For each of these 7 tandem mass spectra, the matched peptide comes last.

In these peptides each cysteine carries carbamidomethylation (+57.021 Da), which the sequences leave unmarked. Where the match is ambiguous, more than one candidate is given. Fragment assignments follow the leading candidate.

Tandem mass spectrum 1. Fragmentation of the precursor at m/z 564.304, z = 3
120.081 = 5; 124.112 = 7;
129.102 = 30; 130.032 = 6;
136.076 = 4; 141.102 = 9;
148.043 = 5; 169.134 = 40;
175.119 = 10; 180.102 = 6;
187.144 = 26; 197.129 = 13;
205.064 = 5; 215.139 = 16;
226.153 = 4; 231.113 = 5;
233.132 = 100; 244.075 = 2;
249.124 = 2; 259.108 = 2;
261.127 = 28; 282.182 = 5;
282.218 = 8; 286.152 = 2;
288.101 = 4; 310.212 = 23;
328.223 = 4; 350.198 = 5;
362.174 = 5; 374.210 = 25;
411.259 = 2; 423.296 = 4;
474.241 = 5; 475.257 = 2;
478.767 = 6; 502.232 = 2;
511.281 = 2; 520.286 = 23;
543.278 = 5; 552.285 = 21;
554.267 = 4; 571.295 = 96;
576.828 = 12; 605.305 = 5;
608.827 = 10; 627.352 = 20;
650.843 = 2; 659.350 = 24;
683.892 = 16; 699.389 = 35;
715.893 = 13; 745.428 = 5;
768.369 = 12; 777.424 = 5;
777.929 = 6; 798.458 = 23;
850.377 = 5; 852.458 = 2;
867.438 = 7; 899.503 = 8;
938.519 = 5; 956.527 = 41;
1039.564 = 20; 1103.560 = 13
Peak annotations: 175.12 is y1 +R | 474.24 is y4 +NAN | 571.30 is y5 +P | 286.15 is y5^2 | 699.39 is y6 +K | 350.20 is y6^2 | 798.46 is y7 +V | 899.50 is y8 +T | 956.53 is y9 +G | 478.77 is y9^2 | 1103.56 is y10 +M[Oxidation] | 552.29 is y10^2 | 608.83 is y11^2 +I | 659.35 is y12^2 +T | 715.89 is y13^2 +I | 261.13 is b2 +M[Oxidation]L | 374.21 is b3 +I | 475.26 is b4 +T | 554.27 is y5-17 | 938.52 is y9-18 | 1039.56 is y10-64 | 520.29 is y10-64^2 | 543.28 is y10-18^2 | 576.83 is y11-64^2 | 627.35 is y12-64^2 | 650.84 is y12-17^2 | 683.89 is y13-64^2 | 197.13 is b2-64 | 310.21 is b3-64 | 411.26 is b4-64 | 233.13 is a2 | 187.14 is internal IT-28 | 205.06 is internal M[Oxidation]G | 215.14 is internal IT | 226.15 is internal KP | 328.22 is internal LIT | 362.17 is internal TIM[Oxidation]
Potential peptides:
1. M[Oxidation]LITIM[Oxidation]GTVKPNANR - very strong
Measured neutral mass: 1689.890 Da
Residues the ladder does not order: M1-L2, N12-N14

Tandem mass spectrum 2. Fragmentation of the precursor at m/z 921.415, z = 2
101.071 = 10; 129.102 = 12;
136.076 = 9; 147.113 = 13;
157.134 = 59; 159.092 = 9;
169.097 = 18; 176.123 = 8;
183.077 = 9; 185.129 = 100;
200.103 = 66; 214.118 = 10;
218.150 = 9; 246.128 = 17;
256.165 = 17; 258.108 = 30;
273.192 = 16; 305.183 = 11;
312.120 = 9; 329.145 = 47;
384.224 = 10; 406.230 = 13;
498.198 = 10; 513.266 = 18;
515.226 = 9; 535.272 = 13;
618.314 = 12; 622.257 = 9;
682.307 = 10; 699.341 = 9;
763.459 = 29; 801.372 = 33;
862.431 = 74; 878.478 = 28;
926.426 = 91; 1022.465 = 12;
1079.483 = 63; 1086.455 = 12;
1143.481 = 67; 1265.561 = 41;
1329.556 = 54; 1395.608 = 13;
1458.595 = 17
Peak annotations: 147.11 is y1 +K | 218.15 is y2 +A | 305.18 is y3 +S | 406.23 is y4 +T | 535.27 is y5 +E | 682.31 is y6 +M[Oxidation] | 926.43 is y8 +PF | 1086.46 is y9 +C | 1143.48 is y10 +G | 1329.56 is y11 +W | 1458.60 is y12 +E | 185.13 is b2 +AL | 256.17 is b3 +A | 384.22 is b4 +Q | 513.27 is b5 +E | 699.34 is b6 +W | 129.10 is y1-18 | 862.43 is y8-64 | 1022.47 is y9-64 | 1079.48 is y10-64 | 1265.56 is y11-64 | 157.13 is a2 | 200.10 is internal AQ | 258.11 is internal QE | 329.15 is internal AQE | 515.23 is internal AQEW | 622.26 is internal PFM[Oxidation]ET | 101.07 is immonium Q | 159.09 is immonium W
Potential peptides:
1. ALAQEWGCPFM[Oxidation]ETSAK - very strong
Measured neutral mass: 1840.815 Da
Residues the ladder does not order: A1-L2, P9-F10

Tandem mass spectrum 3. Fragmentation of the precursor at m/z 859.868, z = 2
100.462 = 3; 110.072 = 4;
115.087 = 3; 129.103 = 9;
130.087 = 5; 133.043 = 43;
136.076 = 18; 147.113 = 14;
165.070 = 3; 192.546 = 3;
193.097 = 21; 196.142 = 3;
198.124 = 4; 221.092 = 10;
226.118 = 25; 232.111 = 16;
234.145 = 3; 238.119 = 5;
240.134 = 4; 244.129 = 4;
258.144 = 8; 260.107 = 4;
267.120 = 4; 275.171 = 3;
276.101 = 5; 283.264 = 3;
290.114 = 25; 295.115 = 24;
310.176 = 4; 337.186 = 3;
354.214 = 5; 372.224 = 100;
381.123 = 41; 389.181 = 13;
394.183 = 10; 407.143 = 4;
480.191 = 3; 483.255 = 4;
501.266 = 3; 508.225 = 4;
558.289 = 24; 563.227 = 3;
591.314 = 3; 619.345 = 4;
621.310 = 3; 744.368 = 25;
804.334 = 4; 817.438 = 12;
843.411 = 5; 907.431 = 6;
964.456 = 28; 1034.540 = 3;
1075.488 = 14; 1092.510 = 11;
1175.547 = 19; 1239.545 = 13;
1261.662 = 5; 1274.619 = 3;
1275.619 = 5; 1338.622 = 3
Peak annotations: 147.11 is y1 +K | 275.17 is y2 +Q | 372.22 is y3 +P | 501.27 is y4 +E | 558.29 is y5 +G | 744.37 is y6 +W | 907.43 is y7 +Y | 964.46 is y8 +G | 1092.51 is y9 +Q | 1239.55 is y10 +M[Oxidation] | 1338.62 is y11 +V | 221.09 is b2 +GY | 381.12 is b3 +C | 480.19 is b4 +V | 129.10 is y1-18 | 130.09 is y1-17 | 258.14 is y2-17 | 354.21 is y3-18 | 483.26 is y4-18 | 1075.49 is y9-17 | 1175.55 is y10-64 | 1274.62 is y11-64 | 563.23 is b5-64 | 193.10 is a2 | 198.12 is internal PQ-28 | 226.12 is internal PQ | 232.11 is internal CV-28 | 260.11 is internal CV | 276.10 is internal M[Oxidation]Q | 407.14 is internal CVM[Oxidation] | 133.04 is immonium C(cam) | 136.08 is immonium Y | 1275.62 is y11-64 13C
Potential peptides:
1. GYCVM[Oxidation]QGYWGEPQK - very strong
Measured neutral mass: 1717.721 Da
Residues the ladder does not order: G1-Y2

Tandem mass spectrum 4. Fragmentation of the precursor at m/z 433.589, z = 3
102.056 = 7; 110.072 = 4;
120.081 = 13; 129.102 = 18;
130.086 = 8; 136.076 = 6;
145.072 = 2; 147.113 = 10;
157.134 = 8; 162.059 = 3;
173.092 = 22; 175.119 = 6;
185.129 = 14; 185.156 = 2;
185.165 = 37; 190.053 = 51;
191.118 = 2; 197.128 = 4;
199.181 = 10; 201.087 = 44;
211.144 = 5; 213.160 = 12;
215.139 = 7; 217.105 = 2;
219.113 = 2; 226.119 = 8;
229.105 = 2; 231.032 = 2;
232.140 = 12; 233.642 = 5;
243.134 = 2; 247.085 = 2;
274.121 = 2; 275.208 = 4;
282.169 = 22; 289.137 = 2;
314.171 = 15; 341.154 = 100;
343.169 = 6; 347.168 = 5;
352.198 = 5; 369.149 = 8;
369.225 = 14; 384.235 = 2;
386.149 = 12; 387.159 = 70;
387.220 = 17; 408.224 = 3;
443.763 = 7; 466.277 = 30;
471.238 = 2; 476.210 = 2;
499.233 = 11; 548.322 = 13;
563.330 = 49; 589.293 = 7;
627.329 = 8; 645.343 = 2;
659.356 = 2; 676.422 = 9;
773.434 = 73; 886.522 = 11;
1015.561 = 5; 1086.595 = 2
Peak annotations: 147.11 is y1 +K | 275.21 is y2 +K | 548.32 is y4 +CL | 773.43 is y6 +PQ | 387.22 is y6^2 | 886.52 is y7 +L | 443.76 is y7^2 | 1015.56 is y8 +E | 1086.60 is y9 +A | 213.16 is b2 +VL | 129.10 is y1-18 | 130.09 is y1-17 | 659.36 is y5-17 | 185.17 is a2 | 314.17 is internal LAE | 386.15 is internal PQC | 499.23 is internal LPQC | 627.33 is internal PQCLK | 102.06 is immonium E
Potential peptides:
1. VLAELPQCLKK - very strong
Measured neutral mass: 1297.745 Da
Residues the ladder does not order: V1-L2, P6-Q7, C8-L9

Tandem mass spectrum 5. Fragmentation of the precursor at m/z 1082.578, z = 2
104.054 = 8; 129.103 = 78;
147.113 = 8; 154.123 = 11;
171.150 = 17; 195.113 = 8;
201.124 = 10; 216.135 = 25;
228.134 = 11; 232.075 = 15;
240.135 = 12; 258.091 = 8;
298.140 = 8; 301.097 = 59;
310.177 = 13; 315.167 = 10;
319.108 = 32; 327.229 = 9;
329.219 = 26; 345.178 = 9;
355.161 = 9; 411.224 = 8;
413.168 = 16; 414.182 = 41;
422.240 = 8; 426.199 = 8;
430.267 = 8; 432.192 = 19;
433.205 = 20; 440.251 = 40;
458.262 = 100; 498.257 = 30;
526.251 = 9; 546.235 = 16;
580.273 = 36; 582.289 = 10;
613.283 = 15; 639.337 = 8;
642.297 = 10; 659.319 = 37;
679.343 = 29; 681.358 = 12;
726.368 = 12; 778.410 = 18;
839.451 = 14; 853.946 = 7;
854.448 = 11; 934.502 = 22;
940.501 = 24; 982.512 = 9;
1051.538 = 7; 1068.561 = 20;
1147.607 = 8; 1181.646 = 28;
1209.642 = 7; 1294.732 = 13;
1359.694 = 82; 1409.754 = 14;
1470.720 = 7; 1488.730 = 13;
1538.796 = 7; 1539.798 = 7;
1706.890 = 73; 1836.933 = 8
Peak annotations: 147.11 is y1 +K | 310.18 is y2 +Y | 411.22 is y3 +T | 498.26 is y4 +S | 613.28 is y5 +D | 726.37 is y6 +L | 839.45 is y7 +L | 940.50 is y8 +T | 1068.56 is y9 +Q | 1181.65 is y10 +L | 1294.73 is y11 +I | 1409.75 is y12 +D | 1538.80 is y13 +E | 1706.89 is y15 +PA | 853.95 is y15^2 | 982.51 is y17^2 +KE | 201.12 is b2 +LS | 329.22 is b3 +K | 458.26 is b4 +E | 129.10 is y1-18 | 1051.54 is y9-17 | 440.25 is b4-18 | 430.27 is a4 | 298.14 is internal EPA | 345.18 is internal SKE | 413.17 is internal PAED | 526.25 is internal PAEDI | 639.34 is internal PAEDIL | 854.45 is y15^2 13C | 1539.80 is y13 13C
Potential peptides:
1. LSKEPAEDILQTLLDSTYK - strong
Measured neutral mass: 2163.141 Da
Residues the ladder does not order: L1-S2, P5-A6

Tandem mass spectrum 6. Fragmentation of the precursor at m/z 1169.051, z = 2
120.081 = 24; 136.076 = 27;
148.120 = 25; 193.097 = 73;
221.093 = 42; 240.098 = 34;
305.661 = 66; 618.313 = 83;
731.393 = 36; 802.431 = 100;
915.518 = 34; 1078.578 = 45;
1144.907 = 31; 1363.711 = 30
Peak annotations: 618.31 is y5 | 731.39 is y6 +L | 802.43 is y7 +A | 915.52 is y8 +I | 1078.58 is y9 +Y | 1363.71 is y12 +GLD | 221.09 is b2 +GY | 193.10 is a2 | 120.08 is immonium F | 136.08 is immonium Y
Potential peptides:
1. GYEQFAYDGLDYIALNEDLK - strong
Measured neutral mass: 2336.087 Da
Residues the ladder does not order: G1-Y2, E3-D8, G9-D11, N16-K20

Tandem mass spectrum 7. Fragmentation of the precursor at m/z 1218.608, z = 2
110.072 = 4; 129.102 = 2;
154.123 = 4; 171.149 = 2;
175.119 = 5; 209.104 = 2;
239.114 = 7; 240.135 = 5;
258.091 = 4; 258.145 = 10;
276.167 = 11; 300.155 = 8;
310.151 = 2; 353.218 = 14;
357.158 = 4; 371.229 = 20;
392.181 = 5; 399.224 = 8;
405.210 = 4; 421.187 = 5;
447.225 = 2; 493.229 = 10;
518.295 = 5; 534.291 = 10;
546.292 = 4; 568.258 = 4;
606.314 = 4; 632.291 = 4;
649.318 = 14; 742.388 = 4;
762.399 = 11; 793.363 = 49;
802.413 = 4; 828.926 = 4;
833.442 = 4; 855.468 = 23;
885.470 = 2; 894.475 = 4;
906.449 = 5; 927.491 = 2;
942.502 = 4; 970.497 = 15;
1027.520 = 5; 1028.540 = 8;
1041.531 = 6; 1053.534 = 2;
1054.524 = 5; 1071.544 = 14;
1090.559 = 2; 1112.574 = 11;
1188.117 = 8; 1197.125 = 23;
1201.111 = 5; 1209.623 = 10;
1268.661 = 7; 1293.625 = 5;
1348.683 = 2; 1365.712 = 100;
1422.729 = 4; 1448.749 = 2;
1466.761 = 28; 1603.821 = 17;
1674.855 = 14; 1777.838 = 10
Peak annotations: 421.19 is y4 | 568.26 is y5 +F | 793.36 is y8 +PGA | 906.45 is y9 +I | 1293.63 is y14 | 1777.84 is y18 | 399.22 is b4 | 129.10 is y1-18 | 371.23 is a4
Potential peptides:
1. VLDALFPCVQGGTTAIPGAFGCGK - strong
Measured neutral mass: 2435.201 Da
Residues the ladder does not order: V1-A4, L5-F6, P7-Q10, G11-A15, P17-A19, G21-K24

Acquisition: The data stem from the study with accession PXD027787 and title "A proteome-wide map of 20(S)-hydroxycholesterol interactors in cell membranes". This sample is of Mus musculus origin. A biotinylated, photoreactive chemoproteomics probe mimicking the osteogenic oxysterol 20(S)-hydroxycholesterol was used to map its protein interactors in membranes of living mouse fibroblasts. Probe pulldowns with competition by 20(S)-hydroxycholesterol and related sterols were quantified by TMT multiplexing or label-free analysis. Sample details: strain: NIH3T3; material: cell lysate; extract: biotinylated 20(S)-hydroxycholesterol probe pulldown. Cleaved with trypsin. Method used for fragmentation: HCD.